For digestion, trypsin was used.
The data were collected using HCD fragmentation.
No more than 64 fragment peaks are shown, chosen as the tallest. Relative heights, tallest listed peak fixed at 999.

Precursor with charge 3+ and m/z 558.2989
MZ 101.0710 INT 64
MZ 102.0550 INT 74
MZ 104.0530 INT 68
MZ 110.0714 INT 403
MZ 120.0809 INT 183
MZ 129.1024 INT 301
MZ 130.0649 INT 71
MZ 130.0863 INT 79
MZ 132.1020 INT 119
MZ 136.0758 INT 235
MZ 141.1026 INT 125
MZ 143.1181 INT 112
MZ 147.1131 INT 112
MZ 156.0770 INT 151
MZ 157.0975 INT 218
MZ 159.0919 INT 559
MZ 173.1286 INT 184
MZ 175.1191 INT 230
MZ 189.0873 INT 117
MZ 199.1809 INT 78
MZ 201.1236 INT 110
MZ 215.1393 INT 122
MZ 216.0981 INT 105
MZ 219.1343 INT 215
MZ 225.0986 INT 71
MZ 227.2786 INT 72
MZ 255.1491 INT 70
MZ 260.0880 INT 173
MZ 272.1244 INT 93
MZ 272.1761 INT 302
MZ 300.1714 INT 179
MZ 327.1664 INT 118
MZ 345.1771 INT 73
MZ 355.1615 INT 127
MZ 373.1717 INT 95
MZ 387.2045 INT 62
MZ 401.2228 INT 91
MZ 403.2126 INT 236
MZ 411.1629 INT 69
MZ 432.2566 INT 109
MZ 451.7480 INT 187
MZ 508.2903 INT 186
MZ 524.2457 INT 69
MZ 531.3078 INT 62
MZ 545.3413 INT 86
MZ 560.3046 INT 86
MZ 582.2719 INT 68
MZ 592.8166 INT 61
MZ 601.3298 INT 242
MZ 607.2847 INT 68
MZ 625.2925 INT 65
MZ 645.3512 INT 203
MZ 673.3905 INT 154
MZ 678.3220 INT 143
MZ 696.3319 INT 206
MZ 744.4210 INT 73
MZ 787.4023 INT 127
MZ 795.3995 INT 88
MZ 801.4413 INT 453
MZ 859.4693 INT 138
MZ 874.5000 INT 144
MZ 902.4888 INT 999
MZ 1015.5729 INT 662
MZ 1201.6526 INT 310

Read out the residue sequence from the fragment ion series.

The neutral mass of the precursor (m/z 558.2989, 3+) is 1671.875 Da.

y ions read from the C-terminal end; the starting point is water plus a proton (19.018):
y1 175.1191: +156.1013 = R
y3 403.2126: +228.0935 = perhaps D + L/I, or E + V, or M + P, or N + N (order unknown)
y4 531.3078: +128.0952 = K
y5 645.3512: +114.0434 = N
y6 744.4210: +99.0698 = V
y7 801.4413: +57.0203 = G
y8 902.4888: +101.0475 = T
y9 1015.5729: +113.0841 = L/I
y10 1201.6526: +186.0797 = W
What is left from the last y ion to MH+: 471.23 = a gap, left open

b-ion ladder, read starting at the N-terminus, from a single proton (1.007):
b? 157.0975: +156.0902 = perhaps R, or G + V (order unknown)
b? 272.1244: +115.0269 = D

Across the two ladders, b 272.1244 to the complement of y 1201.6526: 200.11 = perhaps L/I + S, or T + V (order unknown)

From these steps alone: <gap 156.0902>D<gap 200.11>WLTGVNK<gap 228.0935>R. L = Leu or Ile.

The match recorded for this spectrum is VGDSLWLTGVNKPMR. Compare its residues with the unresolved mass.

156.0902 = VG (calculated 156.090)
200.11 = SL (calculated 200.116)
228.0935 = PM (calculated 228.093)
The whole peptide comes to 1671.877 Da, against 1671.875 measured.

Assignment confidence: 0.99
Ion assignments: 902.4888 -> y8; 1015.5729 -> y9; 159.0919 -> imm(W); 801.4413 -> y7; 1201.6526 -> y10; 272.1761 -> int LW-CO; 129.1024 -> a2; 601.3298 -> y10^2; 403.2126 -> y3; 175.1191 -> y1; 157.0975 -> b2; 645.3512 -> y5; 451.7480 -> y8^2; 508.2903 -> y9^2; 173.1286 -> int SL-CO; 300.1714 -> int LW; 260.0880 -> int GDS; 215.1393 -> int LT; 201.1236 -> int SL; 373.1717 -> int GDSL; 272.1244 -> b3; 401.2228 -> y7^2; 744.4210 -> y6; 104.0530 -> imm(M); 531.3078 -> y4; 387.2045 -> int SLW; 592.8166 -> y10-NH3^2